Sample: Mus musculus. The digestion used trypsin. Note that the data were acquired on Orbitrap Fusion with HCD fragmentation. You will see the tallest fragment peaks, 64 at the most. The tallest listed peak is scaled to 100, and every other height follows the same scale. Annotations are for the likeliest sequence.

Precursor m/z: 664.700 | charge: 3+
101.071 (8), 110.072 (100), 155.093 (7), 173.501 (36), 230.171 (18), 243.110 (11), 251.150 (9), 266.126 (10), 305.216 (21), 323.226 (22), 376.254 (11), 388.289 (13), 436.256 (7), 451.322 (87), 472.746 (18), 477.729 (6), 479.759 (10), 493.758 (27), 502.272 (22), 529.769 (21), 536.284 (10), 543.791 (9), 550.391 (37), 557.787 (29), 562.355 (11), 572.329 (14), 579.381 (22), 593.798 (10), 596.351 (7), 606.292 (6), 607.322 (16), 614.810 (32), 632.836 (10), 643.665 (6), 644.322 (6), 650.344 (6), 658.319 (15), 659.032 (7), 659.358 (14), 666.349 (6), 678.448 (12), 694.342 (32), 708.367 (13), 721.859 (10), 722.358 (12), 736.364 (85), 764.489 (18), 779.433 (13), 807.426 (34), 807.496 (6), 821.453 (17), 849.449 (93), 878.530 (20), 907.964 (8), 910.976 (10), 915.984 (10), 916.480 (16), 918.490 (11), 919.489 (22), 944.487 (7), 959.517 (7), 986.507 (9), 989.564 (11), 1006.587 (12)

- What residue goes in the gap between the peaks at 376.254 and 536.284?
  A residue mass of 160.031, that of cysteine (C) with carbamidomethylation, matches the observed gap of 160.030.

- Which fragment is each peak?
  - 101.07: imm Q
- 110.07: imm H
- 243.11: internal QN
- 251.15: internal LH
- 266.13: internal HQ
- 305.22: tag ion
- 376.25: b1
- 451.32: y1
- 493.76: b6(2+)
- 536.28: b2
- 550.39: y2
- 557.79: b7(2+)
- 572.33: y7(2+)
- 606.29: b8-17(2+)
- 607.32: b3
- 614.81: b8(2+)
- 659.03: prec-17(3+)
- 708.37: a4
- 721.86: b10(2+)
- 722.36: b10(2+)+i
- 736.36: b4
- 764.49: y4
- 821.45: a5
- 849.45: b5
- 878.53: y5
- 986.51: b6
- 989.56: y6-17
- 1006.59: y6

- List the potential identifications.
  [+304.2071]-AC[+57.0215]AELHQNVN[+0.9840]VK[+304.2071] - 98%